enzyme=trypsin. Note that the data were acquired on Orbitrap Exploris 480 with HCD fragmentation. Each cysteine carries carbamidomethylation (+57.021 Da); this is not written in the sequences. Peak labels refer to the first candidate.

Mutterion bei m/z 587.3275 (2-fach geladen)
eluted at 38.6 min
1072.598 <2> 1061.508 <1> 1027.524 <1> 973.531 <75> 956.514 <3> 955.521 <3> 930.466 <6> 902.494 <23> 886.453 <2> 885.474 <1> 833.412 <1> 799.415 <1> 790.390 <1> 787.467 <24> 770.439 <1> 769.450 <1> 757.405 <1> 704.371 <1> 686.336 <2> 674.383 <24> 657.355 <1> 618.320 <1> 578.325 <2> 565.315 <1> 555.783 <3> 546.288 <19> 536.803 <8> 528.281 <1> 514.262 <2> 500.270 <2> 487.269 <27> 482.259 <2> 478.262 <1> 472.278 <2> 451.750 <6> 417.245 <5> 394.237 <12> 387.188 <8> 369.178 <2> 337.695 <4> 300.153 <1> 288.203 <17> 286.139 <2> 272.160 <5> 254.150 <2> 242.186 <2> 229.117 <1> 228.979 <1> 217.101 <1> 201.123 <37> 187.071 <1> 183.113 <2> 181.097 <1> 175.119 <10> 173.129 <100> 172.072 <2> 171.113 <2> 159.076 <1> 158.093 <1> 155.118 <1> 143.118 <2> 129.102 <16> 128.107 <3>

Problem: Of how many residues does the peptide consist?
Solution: 10 residues.

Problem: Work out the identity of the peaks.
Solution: y1 +R (175.12), y2 +I (288.20), y3 +E (417.25), y4 +E (546.29), y5 +K (674.38), y5 2+ (337.70), y6 +L (787.47), y6 2+ (394.24), y7 +D (902.49), y7 2+ (451.75), y8 +A (973.53), y8 2+ (487.27), y9 +V (1072.60), y9 2+ (536.80), b2 +TV (201.12), b3 +A (272.16), b4 +D (387.19), b5 +L (500.27), b7 +KE (757.41), b8 +E (886.45), y1-NH3 (158.09), y4-H2O (528.28), y5-NH3 (657.36), y6-H2O (769.45), y6-NH3 (770.44), y7-NH3 (885.47), y8-H2O (955.52), y8-H2O 2+ (478.26), b2-H2O (183.11), b3-H2O (254.15), b4-H2O (369.18), b5-H2O (482.26), a2 (173.13), a5 (472.28), precursor-H2O 2+ (578.33), int VA-CO (143.12), int AD-CO (159.08), int VA (171.11), int AD (187.07), int DL (229.12), int LK (242.19), int VAD (286.14), int ADL (300.15)

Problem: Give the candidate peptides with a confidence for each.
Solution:
#1 TVADLKEEIR [99%]

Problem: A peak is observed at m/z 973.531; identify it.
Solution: The identity of the m/z 973.531 peak is y8: the last 8 residues (ADLKEEIR), charge 1+.

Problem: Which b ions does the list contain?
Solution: b2, b3, b4, b5, b7 and b8.

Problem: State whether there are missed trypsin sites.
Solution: Count: 1. Location: after K6.